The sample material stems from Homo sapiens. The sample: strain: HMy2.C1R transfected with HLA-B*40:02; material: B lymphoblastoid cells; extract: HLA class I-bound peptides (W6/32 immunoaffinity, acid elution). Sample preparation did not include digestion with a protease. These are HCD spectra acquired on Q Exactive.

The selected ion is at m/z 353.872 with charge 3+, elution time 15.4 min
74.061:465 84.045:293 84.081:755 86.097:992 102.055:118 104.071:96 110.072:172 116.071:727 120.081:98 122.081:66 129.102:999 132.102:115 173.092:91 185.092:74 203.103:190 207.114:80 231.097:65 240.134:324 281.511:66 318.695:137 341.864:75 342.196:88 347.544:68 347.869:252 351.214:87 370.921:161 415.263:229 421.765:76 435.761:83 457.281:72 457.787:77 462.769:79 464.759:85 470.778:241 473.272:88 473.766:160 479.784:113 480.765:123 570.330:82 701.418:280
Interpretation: TEKPSKEKL
Est. probability: 0.98
Modified residues: none; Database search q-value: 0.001; Protein's organism: Homo sapiens
Interpreted peaks: 132.102 = y1, 701.418 = y6, 351.214 = y6++, 415.263 = y7++, 479.784 = y8++, 231.097 = b2, 464.759 = b8++, 470.778 = y8-H2O++, 74.061 = a1, 203.103 = a2, 347.869 = precursor-H2O+++, 473.272 = internal SKEK, 84.045 = immonium E-H2O, 84.081 = immonium K-NH3, 86.097 = immonium L/I, 102.055 = immonium E